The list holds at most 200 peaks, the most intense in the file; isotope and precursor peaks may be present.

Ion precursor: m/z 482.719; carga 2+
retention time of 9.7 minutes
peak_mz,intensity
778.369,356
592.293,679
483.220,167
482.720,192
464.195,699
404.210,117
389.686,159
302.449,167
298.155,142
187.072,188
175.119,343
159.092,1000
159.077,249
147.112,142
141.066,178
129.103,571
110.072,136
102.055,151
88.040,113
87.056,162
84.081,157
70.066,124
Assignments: 175.119 (y1+ +R); 464.195 (y3+ +C[+57.0215]E); 592.293 (y4+ +K); 778.369 (y5+ +W); 389.686 (y5++); 187.072 (b2+ +GE); 159.077 (a2+); 482.720 (p++); 84.081 (Imm-K-NH3); 102.055 (Imm-E); 159.092 (Imm-W); 483.220 (p++ M+1)
Shortlist:
1) GEWKC[+57.0215]ER (prob. 0.95)
PTMs: carbamidomethylation on C5
Formula: C40H61N13O13S
Share of listed intensity explained: 70%
Source protein: Fibronectin (FN1, P02751)
Position in protein: 266-272
Taxon: Homo sapiens
Neutral mass: 963.423 Da

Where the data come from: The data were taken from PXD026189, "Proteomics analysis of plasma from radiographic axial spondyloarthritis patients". Origin (species): Homo sapiens. Plasma proteomics of biologic-naive axial spondyloarthritis patients before and during treatment with the TNF inhibitor adalimumab, sampled at baseline, day 3-5, week 2 and week 14. Patients were classified as responders or non-responders by ASAS20 at week 14 to find markers of treatment effect and response. Recorded for this sample: material: depleted plasma; treatment: adalimumab; clinical group: axial spondyloarthritis, responder. Protein digestion was performed with trypsin. Which instrument? Q Exactive HF.